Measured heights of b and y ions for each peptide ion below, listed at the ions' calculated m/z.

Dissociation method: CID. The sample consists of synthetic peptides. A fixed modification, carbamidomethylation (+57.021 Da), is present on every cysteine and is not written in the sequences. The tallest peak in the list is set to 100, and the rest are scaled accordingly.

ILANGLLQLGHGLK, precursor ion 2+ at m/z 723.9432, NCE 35
227.1754 <8.3> <b2>
260.1969 <2.3> <y2>
298.2125 <3.8> <b3>
317.2183 <15.6> <y3>
412.2554 <4.2> <b4>
433.2664 <1.3> <y8++>
454.2773 <12.8> <y4>
469.2769 <6.9> <b5>
489.8084 <1.1> <y9++>
511.2987 <42.6> <y5>
518.3191 <4.4> <y10++>
575.3406 <33.3> <y11++>
582.3610 <7.5> <b6>
594.3484 <3.9> <b12++>
610.8591 <100.0> <y12++>
624.3828 <42.5> <y6>
667.4012 <37.8> <y13++>
695.4450 <12.3> <b7>
752.4413 <44.2> <y7>
823.5036 <8.0> <b8>
865.5254 <88.2> <y8>
936.5877 <8.1> <b9>
978.6095 <18.5> <y9>
993.6091 <4.7> <b10>
1035.6310 <34.4> <y10>
1130.6681 <16.8> <b11>
1149.6738 <21.4> <y11>
1187.6896 <6.4> <b12>
1220.7109 <31.2> <y12>
1300.7736 <14.6> <b13>
1333.7950 <0.6> <y13>

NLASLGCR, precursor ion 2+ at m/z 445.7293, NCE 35
175.1190 <1.5> <y1>
228.1343 <46.0> <b2>
299.1714 <29.1> <b3>
332.1658 <1.0> <y6++>
335.1496 <2.9> <y2>
386.2034 <9.7> <b4>
388.7078 <4.1> <y7++>
392.1711 <33.2> <y3>
499.2875 <8.2> <b5>
505.2551 <12.7> <y4>
556.3090 <1.8> <b6>
592.2872 <53.1> <y5>
663.3243 <100.0> <y6>
716.3396 <1.3> <b7>
776.4083 <0.5> <y7>

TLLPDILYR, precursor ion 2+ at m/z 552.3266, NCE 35
175.1190 <7.1> <y1>
215.1390 <27.9> <b2>
328.2231 <20.0> <b3>
338.1823 <5.2> <y2>
388.7187 <8.3> <y6++>
425.2758 <2.4> <b4>
445.2607 <23.5> <y7++>
451.2664 <4.3> <y3>
501.8028 <3.3> <y8++>
540.3028 <9.6> <b5>
564.3504 <3.4> <y4>
653.3868 <2.1> <b6>
679.3774 <2.2> <y5>
766.4709 <2.3> <b7>
776.4301 <100.0> <y6>
889.5142 <12.9> <y7>
929.5342 <9.2> <b8>

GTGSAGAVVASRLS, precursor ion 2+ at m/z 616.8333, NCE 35
216.0979 <0.2> <b3>
219.1339 <4.9> <y2>
303.1299 <0.9> <b4>
374.1670 <2.6> <b5>
375.2350 <11.8> <y3>
430.2534 <0.2> <y9++>
431.1885 <0.8> <b6>
462.2671 <24.4> <y4>
502.2256 <2.8> <b7>
507.7700 <100.0> <b12++>
509.2880 <2.4> <y11++>
533.3042 <36.5> <y5>
537.7988 <0.9> <y12++>
564.3120 <98.5> <b13++>
601.2940 <5.9> <b8>
632.3726 <47.8> <y6>
700.3624 <8.8> <b9>
731.4410 <26.8> <y7>
771.3995 <7.4> <b10>
802.4781 <7.4> <y8>
858.4316 <7.2> <b11>
859.4996 <26.6> <y9>
930.5367 <5.9> <y10>
1014.5327 <25.8> <b12>
1017.5687 <0.7> <y11>
1074.5902 <1.2> <y12>
1127.6167 <0.2> <b13>

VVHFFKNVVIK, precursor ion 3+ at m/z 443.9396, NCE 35
147.1128 <7.3> <y1>
180.1363 <0.1> <y3++>
199.1441 <8.9> <b2>
242.1394 <1.9> <b4++>
260.1969 <5.6> <y2>
286.6920 <1.5> <y5++>
336.2030 <6.3> <b3>
350.7394 <2.7> <y6++>
359.2653 <7.8> <y3>
379.7210 <4.8> <b6++>
424.2737 <4.9> <y7++>
436.7425 <6.7> <b7++>
458.3337 <5.6> <y4>
483.2714 <2.3> <b4>
486.2767 <4.2> <b8++>
497.8078 <20.8> <y8++>
535.8109 <6.4> <b9++>
566.3373 <100.0> <y9++>
572.3766 <10.5> <y5>
592.3530 <7.4> <b10++>
615.8715 <22.2> <y10++>
630.3398 <4.5> <b5>
700.4716 <2.2> <y6>
758.4348 <4.0> <b6>
847.5400 <3.1> <y7>
872.4777 <1.3> <b7>
971.5461 <0.6> <b8>
994.6084 <1.2> <y8>
1070.6145 <0.4> <b9>

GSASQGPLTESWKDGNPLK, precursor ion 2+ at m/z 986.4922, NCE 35
303.1299 <5.8> <b4>
357.2496 <20.8> <y3>
431.1885 <3.8> <b5>
471.2926 <13.0> <y4>
488.2100 <4.1> <b6>
522.7773 <4.4> <y9++>
528.3140 <63.9> <y5>
585.2627 <1.5> <b7>
587.2986 <0.8> <y10++>
637.8224 <3.6> <y11++>
643.3409 <36.8> <y6>
665.3253 <1.1> <b13++>
694.3644 <4.1> <y12++>
698.3468 <11.0> <b8>
742.8908 <22.3> <y13++>
751.3495 <3.9> <b15++>
771.4016 <100.0> <y14++>
771.4359 <100.0> <y7>
799.3945 <12.5> <b9>
808.3710 <5.0> <b16++>
835.4308 <20.0> <y15++>
856.8973 <11.6> <b17++>
913.4394 <30.2> <b18++>
928.4371 <27.2> <b10>
957.5153 <29.8> <y8>
957.9814 <29.8> <y18++>
1015.4691 <5.2> <b11>
1044.5472 <67.4> <y9>
1173.5898 <58.2> <y10>
1201.5483 <8.2> <b12>
1274.6376 <38.5> <y11>
1329.6433 <12.5> <b13>
1387.7216 <5.2> <y12>
1444.6703 <71.6> <b14>
1484.7744 <53.5> <y13>
1501.6918 <6.1> <b15>
1541.7958 <62.7> <y14>
1615.7347 <40.0> <b16>
1756.8865 <1.0> <y16>
1825.8715 <2.7> <b18>
1827.9236 <0.6> <y17>

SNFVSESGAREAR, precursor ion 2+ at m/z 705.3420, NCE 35
202.0822 <5.9> <b2>
246.1561 <58.5> <y2>
330.1828 <1.0> <y6++>
349.1506 <35.9> <b3>
373.6988 <19.8> <y7++>
375.1987 <8.7> <y3>
438.2201 <2.0> <y8++>
448.2191 <6.8> <b4>
481.7361 <3.4> <y9++>
518.2463 <2.2> <b10++>
531.2703 <9.3> <y10++>
531.2997 <9.3> <y4>
535.2511 <2.5> <b5>
582.7676 <0.5> <b11++>
602.3369 <1.6> <y5>
604.8046 <13.6> <y11++>
618.2862 <2.2> <b12++>
659.3583 <7.0> <y6>
664.2937 <4.5> <b6>
746.3904 <20.8> <y7>
751.3257 <1.0> <b7>
808.3472 <0.4> <b8>
875.4330 <2.9> <y8>
879.3843 <0.4> <b9>
962.4650 <12.0> <y9>
1035.4854 <11.8> <b10>
1061.5334 <2.9> <y10>
1164.5280 <100.0> <b11>
1208.6018 <5.3> <y11>
1235.5651 <23.5> <b12>

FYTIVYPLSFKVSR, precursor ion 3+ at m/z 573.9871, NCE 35
175.1190 <0.2> <y1>
181.1133 <0.1> <y3++>
245.1608 <0.2> <y4++>
262.1510 <0.2> <y2>
311.1390 <14.4> <b2>
318.6950 <0.1> <y5++>
361.2194 <0.7> <y3>
362.2110 <0.8> <y6++>
412.1867 <6.2> <b3>
418.7531 <0.3> <y7++>
467.2794 <5.2> <y8++>
489.3144 <1.5> <y4>
525.2708 <4.1> <b4>
548.8111 <23.7> <y9++>
598.3453 <38.5> <y10++>
624.3392 <3.0> <b5>
636.3828 <0.4> <y5>
654.8873 <30.2> <y11++>
680.3710 <0.1> <b11++>
705.4112 <100.0> <y12++>
723.4148 <0.7> <y6>
729.9052 <0.2> <b12++>
773.4212 <0.1> <b13++>
786.9429 <3.0> <y13++>
787.4025 <3.0> <b6>
836.4988 <0.2> <y7>
884.4553 <0.1> <b7>
933.5516 <1.1> <y8>
1084.5714 <0.1> <b9>
1096.6150 <0.2> <y9>
1195.6833 <0.1> <y10>
1308.7675 <0.1> <y11>

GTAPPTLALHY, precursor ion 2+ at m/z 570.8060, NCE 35
182.0812 <0.7> <y1>
230.1135 <0.5> <b3>
319.1401 <2.3> <y2>
327.1663 <0.8> <b4>
359.2001 <0.1> <y6++>
407.7265 <1.1> <y7++>
424.2191 <0.2> <b5>
432.2242 <1.1> <y3>
456.2529 <100.0> <y8++>
480.2691 <1.3> <b10++>
491.7715 <26.3> <y9++>
503.2613 <2.9> <y4>
525.2667 <0.7> <b6>
542.2953 <1.3> <y10++>
616.3453 <0.9> <y5>
638.3508 <1.7> <b7>
709.3879 <0.8> <b8>
717.3930 <0.5> <y6>
814.4457 <6.5> <y7>
822.4720 <1.5> <b9>
911.4985 <13.3> <y8>
959.5309 <0.7> <b10>
982.5356 <2.3> <y9>
1083.5834 <0.1> <y10>

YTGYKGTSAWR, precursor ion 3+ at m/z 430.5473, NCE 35
175.1190 <0.9> <y1>
181.1028 <0.1> <y2++>
216.6213 <0.4> <y3++>
260.1373 <0.6> <y4++>
265.1183 <23.9> <b2>
307.1526 <0.4> <b5++>
310.6612 <0.3> <y5++>
322.1397 <0.4> <b3>
339.1719 <0.2> <y6++>
361.1983 <2.5> <y2>
386.1872 <1.7> <b7++>
403.2194 <1.8> <y7++>
432.2354 <0.2> <y3>
465.2218 <0.3> <b9++>
484.7511 <2.9> <y8++>
485.2031 <2.9> <b4>
513.2618 <100.0> <y9++>
519.2674 <2.7> <y4>
558.2615 <0.5> <b10++>
563.7856 <20.3> <y10++>
613.2980 <0.2> <b5>
620.3151 <0.4> <y5>
670.3195 <0.1> <b6>
677.3365 <1.4> <y6>
771.3672 <0.6> <b7>
805.4315 <0.2> <y7>
858.3992 <0.2> <b8>
929.4363 <0.1> <b9>

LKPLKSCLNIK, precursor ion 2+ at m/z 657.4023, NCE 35
242.1863 <4.9> <b2>
260.1969 <0.7> <y2>
324.1809 <0.6> <y5++>
334.2287 <0.1> <b6++>
339.2391 <2.7> <b3>
374.2398 <0.8> <y3>
414.2440 <0.9> <b7++>
431.7444 <3.0> <y7++>
452.3231 <0.7> <b4>
487.3239 <0.8> <y4>
488.2864 <1.0> <y8++>
527.8075 <3.5> <b9++>
536.8128 <100.0> <y9++>
580.4181 <3.2> <b5>
584.3495 <1.5> <b10++>
600.8603 <4.0> <y10++>
667.4501 <0.5> <b6>
734.3865 <11.8> <y6>
827.4808 <0.8> <b7>
862.4815 <6.4> <y7>
940.5648 <0.8> <b8>
975.5656 <1.5> <y8>
1054.6078 <3.3> <b9>
1072.6183 <48.4> <y9>
1167.6918 <2.7> <b10>
1200.7133 <0.1> <y10>

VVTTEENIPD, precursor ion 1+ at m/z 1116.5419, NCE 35
401.2395 <0.1> <b4>
458.2245 <0.1> <y4>
530.2820 <0.4> <b5>
587.2672 <1.3> <y5>
659.3246 <1.0> <b6>
716.3098 <0.2> <y6>
773.3676 <4.1> <b7>
817.3574 <0.1> <y7>
886.4517 <100.0> <b8>
918.4051 <0.3> <y8>
983.5044 <3.8> <b9>
1017.4735 <0.2> <y9>

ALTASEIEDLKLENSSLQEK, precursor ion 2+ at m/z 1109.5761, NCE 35
357.2133 <2.9> <b4>
404.2140 <6.3> <y3>
444.2453 <3.8> <b5>
517.2980 <6.3> <y4>
573.2878 <11.0> <b6>
586.3139 <5.8> <b11++>
588.3170 <2.0> <y10++>
604.3301 <18.8> <y5>
686.3719 <19.6> <b7>
691.3621 <15.7> <y6>
702.3724 <6.9> <y12++>
707.3772 <6.2> <b13++>
764.3987 <1.2> <b14++>
766.8937 <4.5> <y13++>
805.4050 <50.9> <y7>
815.4146 <13.5> <b8>
823.4358 <9.1> <y14++>
851.4307 <6.0> <b16++>
887.9571 <5.7> <y15++>
930.4415 <28.0> <b9>
931.4731 <28.3> <y16++>
934.4476 <54.6> <y8>
966.9916 <12.5> <y17++>
1017.5155 <52.3> <y18++>
1036.5233 <12.6> <b19++>
1043.5255 <22.2> <b10>
1047.5317 <100.0> <y9>
1171.6205 <8.4> <b11>
1175.6266 <61.6> <y10>
1284.7046 <29.5> <b12>
1288.7107 <68.6> <y11>
1403.7377 <40.0> <y12>
1413.7472 <23.6> <b13>
1527.7900 <12.4> <b14>
1532.7803 <39.3> <y13>
1614.8221 <5.5> <b15>
1645.8643 <19.7> <y14>
1701.8541 <4.8> <b16>
1774.9069 <6.4> <y15>
1814.9382 <10.1> <b17>
1861.9390 <7.0> <y16>
1932.9761 <2.6> <y17>
1942.9968 <7.6> <b18>